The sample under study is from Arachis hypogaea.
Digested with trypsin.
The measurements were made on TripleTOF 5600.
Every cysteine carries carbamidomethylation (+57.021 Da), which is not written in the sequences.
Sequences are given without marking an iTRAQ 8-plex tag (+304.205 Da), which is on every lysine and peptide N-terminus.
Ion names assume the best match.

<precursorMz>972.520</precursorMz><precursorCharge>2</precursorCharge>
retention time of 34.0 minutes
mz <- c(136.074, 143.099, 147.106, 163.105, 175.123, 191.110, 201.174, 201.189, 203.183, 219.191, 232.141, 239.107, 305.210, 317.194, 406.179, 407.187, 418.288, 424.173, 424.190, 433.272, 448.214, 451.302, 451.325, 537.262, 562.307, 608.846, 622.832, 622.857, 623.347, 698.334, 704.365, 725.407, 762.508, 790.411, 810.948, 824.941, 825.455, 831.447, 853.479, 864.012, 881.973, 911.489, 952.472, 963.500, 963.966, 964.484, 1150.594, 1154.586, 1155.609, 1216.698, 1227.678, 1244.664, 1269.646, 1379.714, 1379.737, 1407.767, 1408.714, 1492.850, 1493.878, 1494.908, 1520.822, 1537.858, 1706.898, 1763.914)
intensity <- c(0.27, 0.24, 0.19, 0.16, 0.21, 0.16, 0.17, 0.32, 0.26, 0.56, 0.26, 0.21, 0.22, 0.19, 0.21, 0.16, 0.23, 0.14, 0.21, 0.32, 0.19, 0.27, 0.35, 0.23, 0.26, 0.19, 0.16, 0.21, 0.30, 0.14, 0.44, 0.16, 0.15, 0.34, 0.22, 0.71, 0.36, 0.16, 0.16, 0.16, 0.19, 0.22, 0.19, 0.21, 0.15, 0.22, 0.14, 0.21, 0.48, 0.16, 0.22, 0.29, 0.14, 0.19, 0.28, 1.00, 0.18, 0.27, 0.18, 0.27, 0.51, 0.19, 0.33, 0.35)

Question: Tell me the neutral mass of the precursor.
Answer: With 1.00728 as the proton mass, (m/z − 1.00728) × 2 = 1943.025 Da.

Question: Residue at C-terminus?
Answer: Tyrosine, i.e. Y.

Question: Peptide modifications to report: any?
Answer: Negative.

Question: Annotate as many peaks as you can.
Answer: 239.107 y2, 424.190 y4, 537.262 y5, 1154.586 y10, 1269.646 y11, 433.272 b1, 562.307 b2, 790.411 b4, 622.857 b8²⁺, 1407.767 b9, 1520.822 b10, 824.941 b11²⁺, 853.479 b12²⁺, 881.973 b13²⁺, 1227.678 b8-NH3, 1492.850 a10, 963.500 precursor-H2O²⁺, 136.074 Y immonium, 305.210 cleaved tag

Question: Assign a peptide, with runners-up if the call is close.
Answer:
* QELDRLNAYIQGGY [almost certain, 99%]

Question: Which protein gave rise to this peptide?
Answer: CBS domain-containing protein (Ahy_B01g051553, A0A445AM64), residues 222 to 235; it is shared, with other genes numbering 2.